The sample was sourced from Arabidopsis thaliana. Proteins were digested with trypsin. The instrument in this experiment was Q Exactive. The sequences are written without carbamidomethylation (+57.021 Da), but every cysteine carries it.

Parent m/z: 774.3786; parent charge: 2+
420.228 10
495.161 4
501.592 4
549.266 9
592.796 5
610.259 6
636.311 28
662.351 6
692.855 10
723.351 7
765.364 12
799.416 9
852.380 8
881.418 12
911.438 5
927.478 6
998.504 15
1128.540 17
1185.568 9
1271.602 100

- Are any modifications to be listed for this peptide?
  No, none to report.

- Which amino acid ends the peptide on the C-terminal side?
  K = lysine.

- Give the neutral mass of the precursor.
  The neutral mass is 1546.743 Da, from (m/z − 1.00728) × 2.

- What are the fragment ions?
  y3 +WSK 420.23, y4 +E 549.27, y5 +I 662.35, y6 +H 799.42, y7 +Q 927.48, y8 +A 998.50, y10^2+ +GE 592.80, y11 +S 1271.60, y11^2+ 636.31, y12^2+ +L 692.86, b10 1128.54, precursor-18^2+ 765.36

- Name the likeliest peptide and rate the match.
  YLSGEAQHIEWSK
Estimated confidence: 99%
Competing matches: none close

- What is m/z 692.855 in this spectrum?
  The ion at m/z 692.855 is y12^2+, corresponding to the last 12 residues (LSGEAQHIEWSK), charge 2+.